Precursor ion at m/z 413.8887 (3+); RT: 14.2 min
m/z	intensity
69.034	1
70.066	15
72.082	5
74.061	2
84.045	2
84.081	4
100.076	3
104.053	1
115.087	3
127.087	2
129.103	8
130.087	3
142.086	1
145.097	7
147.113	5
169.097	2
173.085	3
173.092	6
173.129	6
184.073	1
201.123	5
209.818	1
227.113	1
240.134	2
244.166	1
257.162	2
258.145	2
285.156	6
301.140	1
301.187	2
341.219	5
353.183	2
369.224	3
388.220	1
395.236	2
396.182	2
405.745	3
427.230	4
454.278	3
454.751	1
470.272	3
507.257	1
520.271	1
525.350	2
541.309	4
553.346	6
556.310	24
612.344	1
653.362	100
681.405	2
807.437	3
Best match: TVMNSKTHPPK
Probability: 0.99
Modified residues: none
Precursor error: +0.1 ppm
Matched intensity: 23%
Backbone bonds with an ion: 5 of 10
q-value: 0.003
Protein match: DNA (cytosine-5)-methyltransferase 1 (DNMT1, P26358)
Position in protein: 342-352
Protein's organism: Homo sapiens
Residues the ladder does not order: T1-V2, N4-H8
Fragment matches:
imm P	70.066
imm V	72.082
y1(2+)	74.061
imm K-NH3	84.081
imm M	104.053
y1-H2O	129.103
y1-NH3	130.087
y1	147.113
a2	173.129
b2	201.123
y2	244.166
y3	341.219
y8(2+)	454.751
y9(2+)	520.271

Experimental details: The sample under study is from Homo sapiens. Sample details: material: lung tumor tissue; clinical group: non-small cell lung carcinoma; extract: MHC class I immunoprecipitation (W6/32), eluted peptides. Proteolytic digestion was not part of the sample preparation. Source instrument: orbitrap.